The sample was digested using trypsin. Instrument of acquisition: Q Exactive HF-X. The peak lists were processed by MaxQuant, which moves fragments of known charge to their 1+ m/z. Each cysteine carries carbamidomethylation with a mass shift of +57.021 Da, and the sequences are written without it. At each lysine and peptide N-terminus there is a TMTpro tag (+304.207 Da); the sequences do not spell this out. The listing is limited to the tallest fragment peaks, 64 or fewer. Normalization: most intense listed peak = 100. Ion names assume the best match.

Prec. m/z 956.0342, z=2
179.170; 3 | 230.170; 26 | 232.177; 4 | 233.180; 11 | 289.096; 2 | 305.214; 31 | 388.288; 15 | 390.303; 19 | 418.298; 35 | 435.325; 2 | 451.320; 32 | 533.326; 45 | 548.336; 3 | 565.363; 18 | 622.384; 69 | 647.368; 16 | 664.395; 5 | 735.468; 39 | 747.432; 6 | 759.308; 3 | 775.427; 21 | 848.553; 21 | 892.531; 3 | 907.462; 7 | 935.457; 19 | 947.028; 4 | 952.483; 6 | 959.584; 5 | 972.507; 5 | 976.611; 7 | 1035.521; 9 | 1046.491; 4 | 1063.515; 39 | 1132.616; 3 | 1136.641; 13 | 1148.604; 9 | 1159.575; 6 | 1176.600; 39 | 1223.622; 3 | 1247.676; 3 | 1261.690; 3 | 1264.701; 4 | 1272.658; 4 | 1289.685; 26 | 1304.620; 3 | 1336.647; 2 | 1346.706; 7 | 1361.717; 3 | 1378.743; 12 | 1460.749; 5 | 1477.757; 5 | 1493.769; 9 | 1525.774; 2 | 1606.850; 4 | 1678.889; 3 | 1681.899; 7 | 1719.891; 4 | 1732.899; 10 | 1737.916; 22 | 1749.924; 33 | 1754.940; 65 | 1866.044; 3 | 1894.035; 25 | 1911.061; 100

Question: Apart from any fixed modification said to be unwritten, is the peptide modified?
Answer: None.

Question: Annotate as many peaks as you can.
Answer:
451.320,y1+
565.363,y2+
622.384,y3+
735.468,y4+
848.553,y5+
976.611,y6+
1136.641,y7+
1264.701,y8+
1378.743,y9+
1493.769,y10+
418.298,b1+
533.326,b2+
647.368,b3+
775.427,b4+
935.457,b5+
1063.515,b6+
1176.600,b7+
1289.685,b8+
1346.706,b9+
1460.749,b10+
548.336,y2-NH3+
959.584,y6-NH3+
1247.676,y8-NH3+
1361.717,y9-NH3+
1046.491,b6-NH3+
1159.575,b7-NH3+
1272.658,b8-NH3+
390.303,a1+
747.432,a4+
907.462,a5+
1035.521,a6+
1148.604,a7+
1261.690,a8+
947.028,p-H2O++
1911.061,p+
289.096,int QC
305.214,tag ion

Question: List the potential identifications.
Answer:
1. IDNQCQLLGNK (almost certain, 99%)

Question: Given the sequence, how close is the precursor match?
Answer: Referenced to the computed m/z of 956.0343, the error is -0.1 ppm.

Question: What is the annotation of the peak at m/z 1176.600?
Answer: For m/z 1176.600, the assignment is b7+: the first 7 residues (IDNQCQL), charge 1+.

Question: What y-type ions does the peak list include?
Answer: y1, y2, y3, y4, y5, y6, y7, y8, y9 and y10.